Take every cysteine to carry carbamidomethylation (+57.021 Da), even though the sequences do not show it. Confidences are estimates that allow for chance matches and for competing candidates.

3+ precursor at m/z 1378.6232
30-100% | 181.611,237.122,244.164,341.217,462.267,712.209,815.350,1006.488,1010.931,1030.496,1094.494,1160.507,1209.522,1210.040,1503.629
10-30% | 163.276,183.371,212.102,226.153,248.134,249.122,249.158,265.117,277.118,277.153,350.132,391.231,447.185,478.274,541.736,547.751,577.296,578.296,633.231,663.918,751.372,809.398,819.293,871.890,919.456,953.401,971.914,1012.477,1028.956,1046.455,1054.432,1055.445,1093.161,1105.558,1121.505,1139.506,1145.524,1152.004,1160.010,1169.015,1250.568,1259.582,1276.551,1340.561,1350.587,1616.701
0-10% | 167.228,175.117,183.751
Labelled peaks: 244.164 = y2, 1094.494 = y9, 1160.507 = b20^2, 1030.496 = y9-CH4SO, 237.122 = a2, 1010.931 = b17^2, 1210.040 = b21^2, 1209.522 = y10, 1503.629 = y12, 815.350 = b14^2, 462.267 = y4, 547.751 = y9^2, 1259.582 = b22^2, 1145.524 = y10-CH4SO, 1046.455 = b18^2, 249.158 = internal-YL-CO, 871.890 = b15^2, 633.231 = internal-PM(ox)CLD, 1616.701 = y13, 391.231 = y3, 1340.561 = y11, 265.117 = b2, 1250.568 = b22-H2O^2, 1139.506 = b10, 226.153 = y2-H2O, 277.153 = internal-YL, 1152.004 = b20-NH3^2, 1121.505 = b10-H2O, 577.296 = y5, 350.132 = internal-YDA
Candidate: TYLN(deam)GDHVTHPDFMLYDALDVVLYMDPM(ox)CLDAFPK
Confidence: highly likely, 85%
Lower-ranked matches: something unlisted - less likely, 15%
Chemical formula: C187H273N41O57S4; Precursor error: -3.1 ppm; Explained intensity: 62%; Bonds covered: 17 of 34; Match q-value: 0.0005; Protein: Glutathione S-transferase class-mu 26 kDa isozyme (P08515); Location: 141-175; Organism: Schistosoma japonicum; Order not fixed by the main ion series: T1-Y2, L3-H10, P11-M14, Y16-D17, L19-D20, P27-L30, P34-K35

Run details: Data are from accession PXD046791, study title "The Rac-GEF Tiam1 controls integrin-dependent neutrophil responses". The sample was sourced from Mus musculus. Experimental condition: material: neutrophils; treatment: fMLP; bait GST-Rac1-G15A; extract: GST-Rac1-G15A pull-down, high-pH reversed-phase fractions. Proteins were subjected to digestion with trypsin. Setup: Orbitrap Fusion Lumos, HCD.